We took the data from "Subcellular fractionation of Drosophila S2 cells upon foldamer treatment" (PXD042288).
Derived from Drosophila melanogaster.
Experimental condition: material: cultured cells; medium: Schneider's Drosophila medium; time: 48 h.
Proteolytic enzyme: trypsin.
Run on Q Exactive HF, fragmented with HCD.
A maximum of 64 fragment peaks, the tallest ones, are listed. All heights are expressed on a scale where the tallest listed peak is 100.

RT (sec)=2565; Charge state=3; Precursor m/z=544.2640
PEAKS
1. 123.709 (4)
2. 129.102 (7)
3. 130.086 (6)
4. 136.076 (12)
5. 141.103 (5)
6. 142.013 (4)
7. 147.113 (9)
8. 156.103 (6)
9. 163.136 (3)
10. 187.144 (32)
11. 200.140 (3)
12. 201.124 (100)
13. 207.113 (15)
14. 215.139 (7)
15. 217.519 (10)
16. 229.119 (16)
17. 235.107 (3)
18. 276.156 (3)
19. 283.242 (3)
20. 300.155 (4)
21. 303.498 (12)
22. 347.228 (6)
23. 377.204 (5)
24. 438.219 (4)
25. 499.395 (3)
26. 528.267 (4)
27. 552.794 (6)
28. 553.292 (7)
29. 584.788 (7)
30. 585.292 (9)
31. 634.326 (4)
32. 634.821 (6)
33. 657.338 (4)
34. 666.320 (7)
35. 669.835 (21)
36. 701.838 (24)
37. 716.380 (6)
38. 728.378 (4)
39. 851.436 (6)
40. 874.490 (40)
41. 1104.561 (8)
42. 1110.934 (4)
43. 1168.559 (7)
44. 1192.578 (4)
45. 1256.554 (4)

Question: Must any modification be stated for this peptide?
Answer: Yes. To be listed: oxidation on M10.

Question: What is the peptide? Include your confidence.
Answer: {"DIAYPLRDYM[+15.9949]TEK": 0.99}

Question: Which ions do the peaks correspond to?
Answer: 129.102 y1-H2O | 130.086 y1-NH3 | 136.076 immonium Y | 147.113 y1 | 201.124 a2 | 207.113 int. AY-CO | 229.119 b2 | 235.107 int. AY | 276.156 y2 | 300.155 b3 | 377.204 y3 | 584.788 y9++ | 585.292 y9++ M+1 | 666.320 y10++ | 669.835 y11-CH4SO++ | 701.838 y11++ | 1168.559 y9

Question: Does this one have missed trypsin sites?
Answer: missed=1; after R7.